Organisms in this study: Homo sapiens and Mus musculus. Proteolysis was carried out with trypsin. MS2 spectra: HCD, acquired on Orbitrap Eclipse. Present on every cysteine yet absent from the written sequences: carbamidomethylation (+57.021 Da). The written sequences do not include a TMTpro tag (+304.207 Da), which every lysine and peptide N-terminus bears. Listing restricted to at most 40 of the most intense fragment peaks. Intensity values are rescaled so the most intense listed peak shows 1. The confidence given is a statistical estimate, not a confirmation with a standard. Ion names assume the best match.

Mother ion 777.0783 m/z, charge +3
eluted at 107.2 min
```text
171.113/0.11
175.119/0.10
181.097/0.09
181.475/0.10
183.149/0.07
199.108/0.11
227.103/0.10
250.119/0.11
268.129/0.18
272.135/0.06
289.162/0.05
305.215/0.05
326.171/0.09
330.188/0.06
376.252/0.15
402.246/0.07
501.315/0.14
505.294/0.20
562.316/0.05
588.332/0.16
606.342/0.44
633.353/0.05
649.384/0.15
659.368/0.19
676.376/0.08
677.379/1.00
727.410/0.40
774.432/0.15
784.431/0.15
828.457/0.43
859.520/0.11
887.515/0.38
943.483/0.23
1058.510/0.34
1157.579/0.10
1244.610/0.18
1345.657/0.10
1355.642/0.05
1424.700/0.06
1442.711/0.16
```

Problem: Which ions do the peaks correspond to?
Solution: 175.119 -> y1 +R; 289.162 -> y2 +N; 402.246 -> y3 +L; 501.315 -> y4 +V; 727.410 -> y6 +PE; 828.457 -> y7 +T; 943.483 -> y8 +D; 1058.510 -> y9 +D; 1157.579 -> y10 +V; 1244.610 -> y11 +S; 1345.657 -> y12 +T; 1442.711 -> y13 +P; 376.252 -> b1 +A; 505.294 -> b2 +E; 606.342 -> b3 +T; 677.379 -> b4 +A; 774.432 -> b5 +P; 887.515 -> b6 +L; 272.135 -> y2-NH3; 1424.700 -> y13-H2O; 588.332 -> b3-H2O; 659.368 -> b4-H2O; 649.384 -> a4; 859.520 -> a6; 171.113 -> internal-PT-CO; 181.097 -> internal-PT-H2O; 199.108 -> internal-PT; 227.103 -> internal-PE; 326.171 -> internal-PEV; 305.215 -> tag ion

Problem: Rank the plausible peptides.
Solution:
* AETAPLPTSVDDTPEVLNR | 0.99

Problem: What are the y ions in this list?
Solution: y1, y2, y3, y4, y6, y7, y8, y9, y10, y11, y12 and y13.

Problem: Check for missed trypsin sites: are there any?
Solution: None were missed.